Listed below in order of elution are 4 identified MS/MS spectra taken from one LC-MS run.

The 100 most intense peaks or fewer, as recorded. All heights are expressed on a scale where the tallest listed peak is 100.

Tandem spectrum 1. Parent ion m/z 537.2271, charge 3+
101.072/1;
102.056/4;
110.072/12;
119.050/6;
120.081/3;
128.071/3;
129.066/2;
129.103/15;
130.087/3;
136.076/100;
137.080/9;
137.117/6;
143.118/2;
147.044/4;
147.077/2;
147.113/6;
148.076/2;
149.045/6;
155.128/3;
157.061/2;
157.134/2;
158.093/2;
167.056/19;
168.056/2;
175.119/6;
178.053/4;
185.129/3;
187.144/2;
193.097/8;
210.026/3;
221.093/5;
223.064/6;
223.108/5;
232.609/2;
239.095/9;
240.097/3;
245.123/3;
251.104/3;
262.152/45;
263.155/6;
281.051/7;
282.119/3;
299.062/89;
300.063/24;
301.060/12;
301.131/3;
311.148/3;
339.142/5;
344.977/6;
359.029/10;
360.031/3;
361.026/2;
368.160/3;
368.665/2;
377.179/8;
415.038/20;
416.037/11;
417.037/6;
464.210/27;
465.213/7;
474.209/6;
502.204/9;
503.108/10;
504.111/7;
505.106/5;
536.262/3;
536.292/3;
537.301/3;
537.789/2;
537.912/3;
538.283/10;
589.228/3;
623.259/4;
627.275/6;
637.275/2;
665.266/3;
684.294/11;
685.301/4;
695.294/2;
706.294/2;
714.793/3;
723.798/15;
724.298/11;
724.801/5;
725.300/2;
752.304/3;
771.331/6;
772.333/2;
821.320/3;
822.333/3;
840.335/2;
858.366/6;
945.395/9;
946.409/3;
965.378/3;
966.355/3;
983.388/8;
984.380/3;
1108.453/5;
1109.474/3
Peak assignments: y1 175.12, y2 262.15, y3 377.18, y4 464.21, y4^2+ 232.61, y5 627.28, y6 684.29, y7 771.33, y8 858.37, y9 945.40, y10 1108.45, y11^2+ 623.26, y13^2+ 695.29, y14^2+ 723.80, b2 221.09, b5 502.20, b6 665.27, b7 752.30, b10 983.39, y1-NH3 158.09, y2-NH3 245.12, y14-H2O^2+ 714.79, b8-H2O 821.32, b10-H2O 965.38, a2 193.10, a5 474.21, a6 637.28, int YS-CO 223.11, int YS 251.10, int GSH 282.12, int HY 301.13, int GGSH 339.14, Imm-H 110.07, Imm-Y 136.08, Imm-Y isotope 137.08, y2 isotope 263.16, y4 isotope 465.21, y6 isotope 685.30, y14^2+ isotope 724.30, y14^2+ 2nd isotope 724.80, y14^2+ 3rd isotope 725.30, y7 isotope 772.33
Peptide matches:
  YGGSHYSSSGYSN(deam)SR: 99%
Matched intensity: 50%; Protein: Serine/arginine-rich splicing factor 8 (SRSF8, Q9BRL6)

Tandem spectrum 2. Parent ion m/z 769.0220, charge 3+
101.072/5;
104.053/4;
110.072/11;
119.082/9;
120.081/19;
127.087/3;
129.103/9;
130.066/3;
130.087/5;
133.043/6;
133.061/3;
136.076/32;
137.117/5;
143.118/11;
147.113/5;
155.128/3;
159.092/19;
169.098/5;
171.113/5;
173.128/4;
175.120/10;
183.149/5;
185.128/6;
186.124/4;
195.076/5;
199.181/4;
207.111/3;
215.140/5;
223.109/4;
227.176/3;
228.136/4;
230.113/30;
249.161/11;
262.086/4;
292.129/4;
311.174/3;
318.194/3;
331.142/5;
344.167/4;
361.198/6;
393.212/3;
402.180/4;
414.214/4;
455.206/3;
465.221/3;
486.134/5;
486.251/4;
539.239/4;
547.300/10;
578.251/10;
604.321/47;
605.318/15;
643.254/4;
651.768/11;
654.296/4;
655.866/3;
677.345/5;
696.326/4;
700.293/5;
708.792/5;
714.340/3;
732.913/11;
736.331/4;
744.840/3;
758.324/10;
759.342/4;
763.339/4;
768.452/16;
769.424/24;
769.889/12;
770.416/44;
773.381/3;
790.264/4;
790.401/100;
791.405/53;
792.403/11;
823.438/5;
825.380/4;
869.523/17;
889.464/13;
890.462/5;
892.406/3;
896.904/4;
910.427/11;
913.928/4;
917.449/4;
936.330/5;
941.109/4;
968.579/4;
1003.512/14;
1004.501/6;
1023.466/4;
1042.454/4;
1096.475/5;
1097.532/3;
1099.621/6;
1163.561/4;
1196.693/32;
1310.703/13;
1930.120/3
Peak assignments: y1 175.12, y2 361.20, y4 547.30, y5 604.32, y6 790.40, y7 889.46, y8 1003.51, y18^2+ 1096.48, b2 171.11, b3 331.14, b4 402.18, b10^2+ 578.25, b11^2+ 651.77, b12^2+ 708.79, b13^2+ 758.32, y2-NH3 344.17, y6-NH3 773.38, b9-H2O 1023.47, b11-NH3^2+ 643.25, b12-NH3^2+ 700.29, a2 143.12, precursor-NH3^3+ 763.34, int AI 185.13, int TC(cam) 262.09, Imm-Q 101.07, Imm-M 104.05, Imm-H 110.07, Imm-C(cam) 133.04, Imm-W 159.09, y6 isotope 791.41, y6 2nd isotope 792.40, y7 isotope 890.46
Peptide matches:
  IGC(cam)AIHTC(cam)QNM(ox)NVWGSVWR: 99%
Matched intensity: 45%; Protein: Peptidase inhibitor 15 (PI15, O43692)

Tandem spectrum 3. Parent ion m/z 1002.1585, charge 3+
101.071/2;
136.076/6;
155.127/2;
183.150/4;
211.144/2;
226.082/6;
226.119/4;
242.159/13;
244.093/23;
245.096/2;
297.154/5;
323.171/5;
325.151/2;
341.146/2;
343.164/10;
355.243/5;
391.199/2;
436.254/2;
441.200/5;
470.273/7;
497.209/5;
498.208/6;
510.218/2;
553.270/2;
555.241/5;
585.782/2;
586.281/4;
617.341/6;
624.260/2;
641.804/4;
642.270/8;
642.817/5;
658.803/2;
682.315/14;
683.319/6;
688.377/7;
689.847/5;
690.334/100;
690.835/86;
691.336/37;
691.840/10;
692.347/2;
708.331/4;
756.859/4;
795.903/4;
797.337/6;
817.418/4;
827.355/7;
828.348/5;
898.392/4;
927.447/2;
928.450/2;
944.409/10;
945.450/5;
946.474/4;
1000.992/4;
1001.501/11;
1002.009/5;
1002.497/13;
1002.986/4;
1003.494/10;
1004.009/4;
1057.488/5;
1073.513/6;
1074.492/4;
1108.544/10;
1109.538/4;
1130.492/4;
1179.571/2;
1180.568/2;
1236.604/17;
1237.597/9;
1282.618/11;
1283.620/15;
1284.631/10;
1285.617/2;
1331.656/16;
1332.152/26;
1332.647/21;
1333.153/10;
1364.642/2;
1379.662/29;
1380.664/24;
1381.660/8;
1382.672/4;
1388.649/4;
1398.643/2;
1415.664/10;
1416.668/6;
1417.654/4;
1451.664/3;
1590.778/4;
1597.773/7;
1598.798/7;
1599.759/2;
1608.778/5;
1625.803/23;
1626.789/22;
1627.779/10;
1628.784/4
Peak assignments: y4 553.27, y5 682.32, y6 797.34, y7 944.41, y8 1057.49, y10 1282.62, y10^2+ 641.80, y11 1379.66, y11^2+ 690.33, y23^2+ 1331.66, b2 244.09, b3 343.16, b13 1415.66, b13^2+ 708.33, b14^2+ 756.86, b15 1625.80, b2-H2O 226.08, b3-H2O 325.15, b13-NH3 1398.64, b15-NH3 1608.78, int PL-CO 183.15, int PL 211.14, int PQ 226.12, int PPQ 323.17, int PEN 341.15, int LPPQ 436.25, Imm-Q 101.07, Imm-Y 136.08, b2 isotope 245.10, y5 isotope 683.32, y11^2+ isotope 690.84, y11^2+ 2nd isotope 691.34, y11^2+ 3rd isotope 691.84, y10 isotope 1283.62, y10 2nd isotope 1284.63, y23^2+ isotope 1332.15, y23^2+ 2nd isotope 1332.65, y23^2+ 3rd isotope 1333.15, y11 isotope 1380.66, y11 2nd isotope 1381.66, y11 3rd isotope 1382.67, b13 isotope 1416.67
Peptide matches:
  ENVPENSRPATGYPLPPQIFN(deam)ESQYR: 99%
Matched intensity: 65%; Protein: Adapter SH3BGRL (SH3BGRL, O75368)

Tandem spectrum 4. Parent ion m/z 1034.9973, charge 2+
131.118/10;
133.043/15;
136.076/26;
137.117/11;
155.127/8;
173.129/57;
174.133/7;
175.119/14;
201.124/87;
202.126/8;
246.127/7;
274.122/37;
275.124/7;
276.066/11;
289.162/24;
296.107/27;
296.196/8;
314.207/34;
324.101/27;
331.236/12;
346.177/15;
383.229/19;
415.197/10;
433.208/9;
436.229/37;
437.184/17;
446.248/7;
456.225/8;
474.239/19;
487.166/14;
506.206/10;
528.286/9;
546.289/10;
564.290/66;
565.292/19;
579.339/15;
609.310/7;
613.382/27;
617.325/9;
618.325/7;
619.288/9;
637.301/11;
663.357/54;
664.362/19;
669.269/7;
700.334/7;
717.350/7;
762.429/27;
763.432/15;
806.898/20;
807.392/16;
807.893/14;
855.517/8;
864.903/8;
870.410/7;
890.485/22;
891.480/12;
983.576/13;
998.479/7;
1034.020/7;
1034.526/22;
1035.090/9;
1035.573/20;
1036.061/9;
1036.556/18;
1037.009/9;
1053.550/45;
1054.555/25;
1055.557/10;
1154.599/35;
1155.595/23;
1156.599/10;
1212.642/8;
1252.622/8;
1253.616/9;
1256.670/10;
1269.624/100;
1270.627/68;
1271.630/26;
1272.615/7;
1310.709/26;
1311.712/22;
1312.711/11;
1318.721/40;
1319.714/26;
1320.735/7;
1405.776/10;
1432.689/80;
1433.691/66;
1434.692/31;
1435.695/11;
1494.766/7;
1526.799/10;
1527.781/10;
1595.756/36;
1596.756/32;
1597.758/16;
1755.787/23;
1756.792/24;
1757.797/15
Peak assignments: y1 175.12, y2 289.16, y3 436.23, y4 564.29, y5 663.36, y6 762.43, y7 890.49, y8 1053.55, y9 1154.60, y10 1269.62, y11 1432.69, y12 1595.76, y13 1755.79, b2 201.12, b3 314.21, b4 474.24, b5 637.30, b3-H2O 296.20, b4-H2O 456.23, b5-H2O 619.29, a2 173.13, a5 609.31, int IC(cam)-CO 246.13, int IC(cam) 274.12, int C(cam)Y-CO 296.11, int C(cam)Y 324.10, int IC(cam)Y 437.18, int C(cam)YY 487.17, Imm-C(cam) 133.04, Imm-Y 136.08, a2 isotope 174.13, b2 isotope 202.13, int IC(cam) isotope 275.12, y4 isotope 565.29, y5 isotope 664.36, y6 isotope 763.43, y8 isotope 1054.56, y8 2nd isotope 1055.56, y9 isotope 1155.60, y9 2nd isotope 1156.60, y10 isotope 1270.63, y10 2nd isotope 1271.63, y11 isotope 1433.69, y11 2nd isotope 1434.69, y11 3rd isotope 1435.70, y12 isotope 1596.76, y12 2nd isotope 1597.76, y13 isotope 1756.79, y13 2nd isotope 1757.80
Peptide matches:
  SIIC(cam)YYN(deam)TYQVVQFNR: 99%
Matched intensity: 69%; Protein: Ragulator complex protein LAMTOR3 (LAMTOR3, Q9UHA4)

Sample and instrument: Organism of origin: Homo sapiens. Protease for the digest: trypsin. Fragmentation technique: HCD.